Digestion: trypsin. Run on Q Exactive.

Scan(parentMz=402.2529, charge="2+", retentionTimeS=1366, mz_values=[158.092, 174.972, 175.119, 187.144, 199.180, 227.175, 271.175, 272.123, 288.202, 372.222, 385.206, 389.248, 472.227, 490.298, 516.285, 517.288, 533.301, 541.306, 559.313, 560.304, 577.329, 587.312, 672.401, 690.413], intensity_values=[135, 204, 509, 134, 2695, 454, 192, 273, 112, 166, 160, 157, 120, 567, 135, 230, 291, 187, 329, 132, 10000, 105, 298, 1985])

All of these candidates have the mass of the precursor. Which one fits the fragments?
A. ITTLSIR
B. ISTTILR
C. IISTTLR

Answer: C

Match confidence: 0.99
Annotation: 158.09 -> y1-NH3; 175.12 -> y1; 199.18 -> a2; 227.18 -> b2; 271.18 -> y2-NH3; 288.20 -> y2; 372.22 -> y3-NH3; 389.25 -> y3; 490.30 -> y4; 559.31 -> y5-H2O; 560.30 -> y5-NH3; 577.33 -> y5; 672.40 -> y6-H2O; 690.41 -> y6